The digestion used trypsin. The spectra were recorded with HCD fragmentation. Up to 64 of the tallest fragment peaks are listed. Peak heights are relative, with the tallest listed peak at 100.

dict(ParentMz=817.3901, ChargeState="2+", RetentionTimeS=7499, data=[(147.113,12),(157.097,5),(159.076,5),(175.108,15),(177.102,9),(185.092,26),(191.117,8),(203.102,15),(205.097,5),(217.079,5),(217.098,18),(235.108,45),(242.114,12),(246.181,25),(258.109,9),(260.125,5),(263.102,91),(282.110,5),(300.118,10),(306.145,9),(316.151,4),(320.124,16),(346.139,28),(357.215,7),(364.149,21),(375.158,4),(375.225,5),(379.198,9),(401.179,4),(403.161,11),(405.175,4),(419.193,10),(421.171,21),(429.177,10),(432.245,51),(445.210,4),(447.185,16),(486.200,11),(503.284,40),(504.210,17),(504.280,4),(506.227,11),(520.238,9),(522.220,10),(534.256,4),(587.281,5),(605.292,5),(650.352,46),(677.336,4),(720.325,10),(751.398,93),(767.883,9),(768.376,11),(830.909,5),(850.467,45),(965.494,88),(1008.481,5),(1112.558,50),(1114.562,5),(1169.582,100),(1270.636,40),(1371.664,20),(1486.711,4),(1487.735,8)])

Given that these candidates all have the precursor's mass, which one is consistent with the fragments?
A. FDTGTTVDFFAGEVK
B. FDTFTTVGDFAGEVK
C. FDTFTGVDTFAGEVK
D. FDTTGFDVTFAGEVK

Option D.

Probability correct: 99%
Fragment matches: {"147.113": "y1", "246.181": "y2", "375.225": "y3", "432.245": "y4", "503.284": "y5", "650.352": "y6", "751.398": "y7", "850.467": "y8", "965.494": "y9", "1112.558": "y10", "1169.582": "y11", "1270.636": "y12", "1486.711": "y14", "263.102": "b2", "364.149": "b3", "522.220": "b5", "357.215": "y3-H2O", "677.336": "y13-H2O²⁺", "346.139": "b3-H2O", "447.185": "b4-H2O", "504.210": "b5-H2O", "235.108": "a2", "159.076": "internal-TG", "175.108": "internal-TT-CO", "177.102": "internal-GF-CO", "185.092": "internal-TT-H2O", "203.102": "internal-TT", "205.097": "internal-GF", "242.114": "internal-TTG-H2O", "258.109": "internal-AGE", "260.125": "internal-TTG", "306.145": "internal-TGF", "316.151": "internal-DVT", "320.124": "internal-GFD", "405.175": "internal-FAGE", "419.193": "internal-GFDV", "421.171": "internal-TGFD"}